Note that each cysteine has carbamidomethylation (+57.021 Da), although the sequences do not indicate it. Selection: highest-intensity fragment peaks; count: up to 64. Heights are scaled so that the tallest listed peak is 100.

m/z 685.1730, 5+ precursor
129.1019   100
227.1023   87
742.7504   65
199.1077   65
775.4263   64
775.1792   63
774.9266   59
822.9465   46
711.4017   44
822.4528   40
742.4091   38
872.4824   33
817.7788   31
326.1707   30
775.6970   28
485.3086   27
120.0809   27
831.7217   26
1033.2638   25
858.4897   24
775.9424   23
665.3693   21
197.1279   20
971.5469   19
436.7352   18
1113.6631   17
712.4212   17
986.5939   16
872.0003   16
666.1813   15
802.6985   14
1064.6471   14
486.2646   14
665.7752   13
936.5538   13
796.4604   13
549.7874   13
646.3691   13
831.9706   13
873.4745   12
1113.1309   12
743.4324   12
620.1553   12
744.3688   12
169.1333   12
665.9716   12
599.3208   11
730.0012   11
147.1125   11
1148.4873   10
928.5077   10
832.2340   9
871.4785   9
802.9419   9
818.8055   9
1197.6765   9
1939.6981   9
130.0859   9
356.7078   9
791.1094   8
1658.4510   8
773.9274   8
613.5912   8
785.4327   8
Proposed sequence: VPEPGYTKVPEPGSIKVPDQGFIKFPEPGAIK
Posterior probability: 0.90
Mods: none
Elemental formula: C161H249N37O45
Intensity explained: 36%
Bond coverage: 12 of 31
From protein: Small proline-rich protein 3 (SPRR3, Q9UBC9)
Protein positions: 101-132
Residues the ladder does not order: V1-P2, P4-T7, P12-V17, D19-F25, P26-E27, P28-I31
Assigned peaks:
129.10  y1-H2O
742.75  y21³⁺ isotope
711.40  y7
822.45  y15²⁺
742.41  y21³⁺
817.78  y23³⁺
326.17  b3
485.31  y5
120.08  immonium F
197.13  b2
436.74  b8²⁺
486.26  b9²⁺
1113.13  y21²⁺
744.37  b7
169.13  a2
599.32  b11²⁺
147.11  y1
130.09  y1-NH3
773.93  y14²⁺
785.43  y22³⁺

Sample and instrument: The sample analysed here came from Homo sapiens. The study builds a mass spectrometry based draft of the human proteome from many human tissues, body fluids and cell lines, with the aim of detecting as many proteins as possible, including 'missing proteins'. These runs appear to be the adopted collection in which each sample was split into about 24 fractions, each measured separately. The digest was prepared with trypsin. Fragmentation method: HCD.